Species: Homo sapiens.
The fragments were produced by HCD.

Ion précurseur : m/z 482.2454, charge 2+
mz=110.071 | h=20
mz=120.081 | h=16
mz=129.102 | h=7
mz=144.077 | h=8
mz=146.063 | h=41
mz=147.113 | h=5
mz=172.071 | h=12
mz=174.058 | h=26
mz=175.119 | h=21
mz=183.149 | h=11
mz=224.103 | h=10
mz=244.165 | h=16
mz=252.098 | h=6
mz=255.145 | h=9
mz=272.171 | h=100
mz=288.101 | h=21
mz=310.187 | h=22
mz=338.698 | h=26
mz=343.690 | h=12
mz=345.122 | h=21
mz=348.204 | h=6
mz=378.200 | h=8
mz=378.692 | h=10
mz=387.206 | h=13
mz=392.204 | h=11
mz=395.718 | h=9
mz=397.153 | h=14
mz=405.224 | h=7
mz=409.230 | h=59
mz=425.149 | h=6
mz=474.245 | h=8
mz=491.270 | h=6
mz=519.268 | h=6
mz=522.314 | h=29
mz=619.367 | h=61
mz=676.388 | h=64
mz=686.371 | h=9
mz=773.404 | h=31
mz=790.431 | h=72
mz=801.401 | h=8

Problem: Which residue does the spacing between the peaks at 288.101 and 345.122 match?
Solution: The gap comes to 57.021. The residue that fits is glycine (G), residue mass 57.021.

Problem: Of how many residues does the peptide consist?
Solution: Residue count: 8.

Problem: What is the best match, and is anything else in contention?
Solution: [Acetyl]-MNGPLHPR (confidence 0.99)

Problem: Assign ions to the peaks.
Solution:
- 110.071: imm(H)
- 144.077: internal NG-CO
- 146.063: a1
- 172.071: internal NG
- 174.058: b1
- 175.119: y1
- 255.145: y2-NH3
- 272.171: y2
- 288.101: b2
- 310.187: y5++
- 338.698: y6++
- 345.122: b3
- 348.204: internal PLH
- 387.206: y7-NH3++
- 392.204: y3-NH3
- 395.718: y7++
- 405.224: internal GPLH
- 409.230: y3
- 425.149: b4-NH3
- 522.314: y4
- 619.367: y5
- 676.388: y6
- 773.404: y7-NH3
- 790.431: y7

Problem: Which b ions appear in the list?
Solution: b1, b2 and b3.

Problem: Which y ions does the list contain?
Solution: y1, y2, y3, y4, y5, y6 and y7.